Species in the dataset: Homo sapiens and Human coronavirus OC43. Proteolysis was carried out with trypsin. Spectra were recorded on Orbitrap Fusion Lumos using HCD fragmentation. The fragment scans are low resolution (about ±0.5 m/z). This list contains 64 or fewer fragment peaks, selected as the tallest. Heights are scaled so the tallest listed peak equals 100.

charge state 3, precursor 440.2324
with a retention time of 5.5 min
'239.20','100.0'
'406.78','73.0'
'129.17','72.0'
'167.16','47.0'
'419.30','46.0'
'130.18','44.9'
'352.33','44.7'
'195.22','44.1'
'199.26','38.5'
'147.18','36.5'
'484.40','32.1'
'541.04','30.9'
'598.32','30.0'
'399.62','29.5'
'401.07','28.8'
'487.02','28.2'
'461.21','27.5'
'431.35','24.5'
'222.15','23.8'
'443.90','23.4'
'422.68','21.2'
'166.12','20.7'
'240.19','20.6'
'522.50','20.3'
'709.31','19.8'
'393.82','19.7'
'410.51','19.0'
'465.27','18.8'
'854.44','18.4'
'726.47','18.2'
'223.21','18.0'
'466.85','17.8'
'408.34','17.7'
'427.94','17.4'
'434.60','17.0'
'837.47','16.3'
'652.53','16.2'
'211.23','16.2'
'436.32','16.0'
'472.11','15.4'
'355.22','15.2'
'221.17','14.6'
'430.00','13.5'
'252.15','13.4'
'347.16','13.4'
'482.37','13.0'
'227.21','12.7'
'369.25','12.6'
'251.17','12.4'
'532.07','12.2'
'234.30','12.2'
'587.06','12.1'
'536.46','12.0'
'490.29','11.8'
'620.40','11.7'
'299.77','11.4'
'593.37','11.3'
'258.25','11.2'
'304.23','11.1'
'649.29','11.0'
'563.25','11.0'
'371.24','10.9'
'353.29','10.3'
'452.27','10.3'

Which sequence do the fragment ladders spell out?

In neutral form, the 3+ precursor at m/z 440.2324 has a mass of 1317.675 Da.

From the C-terminus, the y series, with water plus one proton (19.018) as its origin:
y1 147.18: +128.16 = K/Q
y3 347.16: +199.98 = a gap that may be A + E, or L/I + S, or T + V (this step gives no order)
y4 461.21: +114.05 = N
y5 598.32: +137.11 = H
y6 726.47: +128.15 = K/Q
y7 854.44: +127.97 = K/Q
Delta (MH+ - last y): 464.24 = unidentified residues

We read the b series from the N-terminus, starting from a proton (1.007):
b2 239.20: +238.19 = a gap that may be H + T (this step gives no order)
b3 352.33: +113.13 = L/I
b4 465.27: +112.94 = L/I
b5 593.37: +128.10 = K/Q

Together the steps give <238.19>LL(K/Q)(K/Q)HN<199.98>(K/Q), with each open stretch written as its mass. Read L as L or I.

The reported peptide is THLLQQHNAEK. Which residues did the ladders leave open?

238.19: TH, 238.107 by calculation
199.98: AE, 200.080 by calculation
Total: 1317.679 Da calculated, 1317.675 Da from the precursor.

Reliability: confident
Matched peaks: 129.17 (y1-H2O) | 147.18 (y1) | 221.17 (b2-H2O) | 239.20 (b2) | 258.25 (y2-H2O) | 299.77 (y5²⁺) | 347.16 (y3) | 352.33 (b3) | 353.29 (b3 isotope) | 406.78 (y10³⁺) | 427.94 (y7²⁺) | 430.00 (b7²⁺) | 434.60 (prec-H2O³⁺) | 461.21 (y4) | 465.27 (b4) | 484.40 (y8²⁺) | 487.02 (b8²⁺) | 522.50 (b9²⁺) | 541.04 (y9²⁺) | 587.06 (b10²⁺) | 593.37 (b5) | 598.32 (y5) | 726.47 (y6) | 854.44 (y7)